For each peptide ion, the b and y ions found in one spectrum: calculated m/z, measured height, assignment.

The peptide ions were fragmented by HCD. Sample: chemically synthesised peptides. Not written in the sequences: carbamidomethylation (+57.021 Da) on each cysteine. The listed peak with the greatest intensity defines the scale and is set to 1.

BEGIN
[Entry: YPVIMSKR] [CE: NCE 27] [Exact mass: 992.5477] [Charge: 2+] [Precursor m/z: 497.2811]
质荷比	相对强度	归属
175.119	0.050	y1+
261.123	0.160	b2+
317.689	0.020	y5++
360.192	0.090	b3+
367.223	0.060	y6++
390.246	0.050	y3+
415.749	1.000	y7++
473.276	0.040	b4+
521.286	0.220	y4+
634.370	0.380	y5+
733.439	0.380	y6+
819.443	0.010	b7+
830.492	0.120	y7+
END

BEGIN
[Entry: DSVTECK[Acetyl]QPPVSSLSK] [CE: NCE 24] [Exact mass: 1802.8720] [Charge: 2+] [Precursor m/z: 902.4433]
质荷比	相对强度	归属
234.145	0.050	y2+
302.135	0.020	b3+
347.229	0.020	y3+
403.182	0.040	b4+
434.261	0.050	y4+
521.293	0.140	y5+
532.225	0.020	b5+
636.834	0.050	y11++
692.256	0.030	b6+
717.414	0.050	y7+
751.880	0.100	y13++
801.414	0.030	y14++
814.467	1.000	y8+
862.361	0.070	b7+
942.525	0.130	y9+
990.420	0.190	b8+
1112.631	0.080	y10+
1272.662	0.120	y11+
1283.594	0.040	b11+
1401.704	0.060	y12+
1502.752	0.030	y13+
END

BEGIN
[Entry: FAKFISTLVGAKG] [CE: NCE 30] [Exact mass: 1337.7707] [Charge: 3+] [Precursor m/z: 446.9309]
质荷比	相对强度	归属
204.134	0.420	y2+
216.134	0.090	y5++
219.113	0.080	b2+
272.676	0.020	y6++
275.171	0.160	y3+
332.193	1.000	y4+
347.208	0.090	b3+
347.700	0.020	b6++
366.716	0.030	y8++
398.224	0.020	b7++
423.258	0.070	y9++
431.261	1.000	y5+
494.276	0.160	b4+
544.345	0.260	y6+
607.360	0.150	b5+
645.393	0.100	y7+
694.392	0.060	b6+
732.425	0.060	y8+
795.440	0.200	b7+
908.524	0.070	b8+
992.578	0.040	y10+
END

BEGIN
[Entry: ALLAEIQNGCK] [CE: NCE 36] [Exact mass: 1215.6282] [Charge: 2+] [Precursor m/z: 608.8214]
质荷比	相对强度	归属
147.113	0.170	y1+
185.128	1.000	b2+
298.213	0.260	b3+
307.143	0.110	y2+
364.165	0.190	y3+
478.208	0.330	y4+
606.266	0.160	y5+
719.350	0.270	y6+
848.393	0.390	y7+
919.430	0.510	y8+
1032.514	0.350	y9+
END